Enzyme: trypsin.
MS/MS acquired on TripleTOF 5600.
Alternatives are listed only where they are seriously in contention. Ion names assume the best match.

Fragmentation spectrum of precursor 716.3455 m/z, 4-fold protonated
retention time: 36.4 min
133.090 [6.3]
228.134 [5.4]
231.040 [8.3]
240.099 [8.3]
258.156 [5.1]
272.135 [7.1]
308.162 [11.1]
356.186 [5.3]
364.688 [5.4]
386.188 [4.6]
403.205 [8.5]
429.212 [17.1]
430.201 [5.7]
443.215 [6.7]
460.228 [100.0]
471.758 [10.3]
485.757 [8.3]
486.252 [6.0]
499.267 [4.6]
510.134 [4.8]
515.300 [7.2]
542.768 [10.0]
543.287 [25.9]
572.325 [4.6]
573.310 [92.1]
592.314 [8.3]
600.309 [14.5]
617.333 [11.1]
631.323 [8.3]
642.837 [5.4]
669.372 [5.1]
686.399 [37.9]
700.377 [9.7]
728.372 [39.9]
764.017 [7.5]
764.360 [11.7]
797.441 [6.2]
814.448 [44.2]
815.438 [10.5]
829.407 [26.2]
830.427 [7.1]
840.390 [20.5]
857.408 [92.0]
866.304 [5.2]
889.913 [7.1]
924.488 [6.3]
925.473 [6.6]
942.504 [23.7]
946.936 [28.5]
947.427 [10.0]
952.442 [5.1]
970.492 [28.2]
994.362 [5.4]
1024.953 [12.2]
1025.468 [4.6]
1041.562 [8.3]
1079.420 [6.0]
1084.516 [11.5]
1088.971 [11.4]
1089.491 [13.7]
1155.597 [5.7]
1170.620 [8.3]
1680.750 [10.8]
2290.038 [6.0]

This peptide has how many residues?
Its length is 23 residues.

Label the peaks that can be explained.
403.205	y(3) +NNR
460.228	y(4) +G
573.310	y(5) +L
686.399	y(6) +L
814.448	y(7) +Q
942.504	y(8) +Q
471.758	y(8)++
1041.562	y(9) +V
1170.620	y(10) +E
840.390	y(12)++ +TC[+305.0682]
889.913	y(13)++ +V
946.936	y(14)++ +N
430.201	b(4)
543.287	b(5) +L
600.309	b(6) +G
728.372	b(7) +Q
364.688	b(7)++
857.408	b(8) +E
429.212	b(8)++
970.492	b(9) +I
485.757	b(9)++
542.768	b(10)++ +N
592.314	b(11)++ +V
642.837	b(12)++ +T
1024.953	b(16)++
1088.971	b(17)++ +Q
2290.038	b(18) +L
272.135	y(2)-NH3
669.372	y(6)-NH3
797.441	y(7)-NH3
925.473	y(8)-NH3
700.377	a(7)
228.134	int. IN
510.134	int. TC[+305.0682]

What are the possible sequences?
GRDTLGQEINVTC[+305.0682]EVQQLLGNNR
Match confidence: probable

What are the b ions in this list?
b4, b5, b6, b7, b8, b9, b10, b11, b12, b16, b17 and b18.

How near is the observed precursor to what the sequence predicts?
Compared with the calculated m/z (716.3422), the error amounts to +4.6 ppm.